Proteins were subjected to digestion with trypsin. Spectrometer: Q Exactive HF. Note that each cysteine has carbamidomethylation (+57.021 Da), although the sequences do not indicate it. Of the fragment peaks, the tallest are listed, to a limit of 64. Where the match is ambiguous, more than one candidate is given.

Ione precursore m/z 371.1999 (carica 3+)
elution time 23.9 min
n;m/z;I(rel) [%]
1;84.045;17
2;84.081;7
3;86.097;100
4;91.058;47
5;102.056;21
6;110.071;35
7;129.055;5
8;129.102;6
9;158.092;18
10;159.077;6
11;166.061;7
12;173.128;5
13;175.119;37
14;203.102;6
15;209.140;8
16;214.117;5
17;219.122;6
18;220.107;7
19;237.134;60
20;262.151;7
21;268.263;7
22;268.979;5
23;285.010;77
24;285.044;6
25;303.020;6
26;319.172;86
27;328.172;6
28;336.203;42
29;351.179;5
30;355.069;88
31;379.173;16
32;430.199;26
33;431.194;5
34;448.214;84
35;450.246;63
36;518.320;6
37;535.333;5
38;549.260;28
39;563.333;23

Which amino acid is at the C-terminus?
It is arginine (R).

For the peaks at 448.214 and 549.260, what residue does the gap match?
The two peaks differ by 101.046; this matches threonine (T), residue mass 101.048.

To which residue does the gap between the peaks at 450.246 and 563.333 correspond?
The interval measures 113.087 and matches leucine or isoleucine (L/I), residue mass 113.084.

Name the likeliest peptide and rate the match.
VHVNITEGSR
Est. probability: 0.99
Could also be: n/a

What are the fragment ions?
| m/z | ion |
|---|---|
| 84.045 | immonium E-H2O |
| 86.097 | immonium L/I |
| 102.056 | immonium E |
| 110.071 | immonium H |
| 158.092 | y1-NH3 |
| 175.119 | y1 |
| 209.140 | a2 |
| 214.117 | VN internal |
| 219.122 | b2-H2O |
| 237.134 | b2 |
| 262.151 | y2 |
| 319.172 | y3 |
| 336.203 | b3 |
| 351.179 | HVN internal |
| 448.214 | y4 |
| 450.246 | b4 |
| 535.333 | a5 |
| 549.260 | y5 |
| 563.333 | b5 |

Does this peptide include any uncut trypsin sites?
No, none.

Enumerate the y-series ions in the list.
y1, y2, y3, y4 and y5.

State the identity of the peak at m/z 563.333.
That's b5 at m/z 563.333, in other words the first 5 residues (VHVNI), charge 1+.